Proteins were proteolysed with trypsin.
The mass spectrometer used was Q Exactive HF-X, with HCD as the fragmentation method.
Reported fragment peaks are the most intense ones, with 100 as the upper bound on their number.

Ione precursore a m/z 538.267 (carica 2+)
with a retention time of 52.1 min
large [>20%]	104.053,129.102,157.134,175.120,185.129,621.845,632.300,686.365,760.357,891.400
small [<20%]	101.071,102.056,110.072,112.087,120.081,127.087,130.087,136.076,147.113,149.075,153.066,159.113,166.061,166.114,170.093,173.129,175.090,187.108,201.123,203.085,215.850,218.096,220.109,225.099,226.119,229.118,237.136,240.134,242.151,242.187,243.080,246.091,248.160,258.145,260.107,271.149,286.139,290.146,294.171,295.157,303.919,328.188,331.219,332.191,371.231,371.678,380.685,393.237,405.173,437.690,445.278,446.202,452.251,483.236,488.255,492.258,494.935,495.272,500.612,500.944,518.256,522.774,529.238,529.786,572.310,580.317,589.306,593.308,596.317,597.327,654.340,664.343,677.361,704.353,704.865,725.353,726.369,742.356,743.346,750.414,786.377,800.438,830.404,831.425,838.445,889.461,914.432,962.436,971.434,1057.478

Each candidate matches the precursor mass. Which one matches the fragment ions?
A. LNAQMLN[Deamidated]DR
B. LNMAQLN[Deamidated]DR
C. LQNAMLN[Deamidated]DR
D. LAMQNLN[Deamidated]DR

D, namely LAMQNLN[Deamidated]DR.

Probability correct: 99%
Fragment assignments:
ion	m/z
imm Q	101.071
imm M	104.053
imm R-NH3	112.087
a2	157.134
y1	175.120
b2	185.129
y2	290.146
y6-H2O^2	371.678
y6^2	380.685
y3	405.173
y7-NH3^2	437.690
y7^2	446.202
y4	518.256
y5	632.300
y6-H2O	742.356
y6	760.357
b7	786.377
y7	891.400
y8	962.436